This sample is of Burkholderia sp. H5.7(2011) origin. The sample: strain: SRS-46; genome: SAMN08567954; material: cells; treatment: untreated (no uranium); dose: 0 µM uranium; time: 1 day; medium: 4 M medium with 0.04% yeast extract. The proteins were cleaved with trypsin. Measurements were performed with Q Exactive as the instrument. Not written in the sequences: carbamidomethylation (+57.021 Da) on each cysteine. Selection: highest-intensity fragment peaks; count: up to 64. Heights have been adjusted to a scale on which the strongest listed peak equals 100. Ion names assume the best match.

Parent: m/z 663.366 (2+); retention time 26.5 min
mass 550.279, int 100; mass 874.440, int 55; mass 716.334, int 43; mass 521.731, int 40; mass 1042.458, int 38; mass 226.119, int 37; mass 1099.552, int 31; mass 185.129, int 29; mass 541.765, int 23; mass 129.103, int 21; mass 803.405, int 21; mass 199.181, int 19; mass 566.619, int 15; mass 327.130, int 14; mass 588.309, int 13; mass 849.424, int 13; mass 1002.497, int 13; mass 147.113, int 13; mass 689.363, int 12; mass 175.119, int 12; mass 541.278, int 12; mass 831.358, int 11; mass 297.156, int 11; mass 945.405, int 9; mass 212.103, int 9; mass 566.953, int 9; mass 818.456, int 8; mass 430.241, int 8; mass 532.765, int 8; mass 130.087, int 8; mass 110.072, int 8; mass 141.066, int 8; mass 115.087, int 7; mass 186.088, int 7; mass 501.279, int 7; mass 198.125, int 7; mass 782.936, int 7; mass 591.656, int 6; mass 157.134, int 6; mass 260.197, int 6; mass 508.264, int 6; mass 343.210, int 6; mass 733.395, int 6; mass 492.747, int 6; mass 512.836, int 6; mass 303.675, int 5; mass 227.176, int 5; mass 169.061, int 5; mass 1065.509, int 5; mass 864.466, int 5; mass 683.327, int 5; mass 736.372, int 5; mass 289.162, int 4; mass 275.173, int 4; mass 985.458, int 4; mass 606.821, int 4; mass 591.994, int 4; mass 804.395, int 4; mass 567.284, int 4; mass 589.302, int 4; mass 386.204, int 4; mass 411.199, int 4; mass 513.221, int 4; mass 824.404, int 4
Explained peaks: y11^2 550.279, y9 874.440, internal PQ 226.119, y11 1099.552, y11-17^2 541.765, y8 803.405, a2 199.181, y6 588.309, y10 1002.497, y7 689.363, y1 175.119, y11-18^2 541.278, internal PQA 297.156, y4 430.241, internal AN 186.088, y5 501.279, internal PQ-28 198.125, y3 343.210, y10-18^2 492.747, b2 227.176, y12^2 606.821, internal PQAN 411.199
Peptide matches:
* LLPQANTSASPAR, probability 0.99
Chemical formula: C56H96N18O19
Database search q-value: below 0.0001
Residues the ladder does not order: P11-A12